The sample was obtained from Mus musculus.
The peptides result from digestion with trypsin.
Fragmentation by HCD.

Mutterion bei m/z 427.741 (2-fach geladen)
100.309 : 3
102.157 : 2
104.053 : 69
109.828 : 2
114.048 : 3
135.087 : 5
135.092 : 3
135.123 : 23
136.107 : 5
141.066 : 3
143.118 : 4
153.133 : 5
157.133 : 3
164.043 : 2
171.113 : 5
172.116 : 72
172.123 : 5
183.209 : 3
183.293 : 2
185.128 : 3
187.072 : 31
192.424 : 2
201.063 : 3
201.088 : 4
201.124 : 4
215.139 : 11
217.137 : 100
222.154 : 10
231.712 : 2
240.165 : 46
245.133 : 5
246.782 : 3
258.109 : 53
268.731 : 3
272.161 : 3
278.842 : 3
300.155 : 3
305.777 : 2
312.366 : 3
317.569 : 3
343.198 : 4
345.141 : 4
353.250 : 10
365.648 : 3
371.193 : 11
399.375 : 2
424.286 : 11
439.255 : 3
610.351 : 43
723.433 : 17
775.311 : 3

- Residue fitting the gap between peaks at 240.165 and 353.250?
  The distance between the peaks is 113.085, which fits the residue mass of leucine or isoleucine (L/I), 113.084.

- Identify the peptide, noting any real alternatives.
  MLGEALSK(+6.02)
Conf.: 99%

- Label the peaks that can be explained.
  153.133 -> y1, 240.165 -> y2, 353.250 -> y3, 424.286 -> y4, 610.351 -> y6, 723.433 -> y7, 245.133 -> b2, 135.123 -> y1-H2O, 136.107 -> y1-NH3, 222.154 -> y2-H2O, 217.137 -> a2, 143.118 -> int(LG-CO), 157.133 -> int(AL-CO), 171.113 -> int(LG), 185.128 -> int(AL), 187.072 -> int(GE), 201.088 -> int(EA), 201.124 -> int(LS), 258.109 -> int(GEA), 272.161 -> int(ALS), 300.155 -> int(LGE), 371.193 -> int(LGEA), 104.053 -> M immonium

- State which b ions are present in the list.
  b2.

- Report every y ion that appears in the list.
  y1, y2, y3, y4, y6 and y7.

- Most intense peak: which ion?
  Ion a2 is the peak at m/z 217.137: the first 2 residues (ML), charge 1+, minus CO.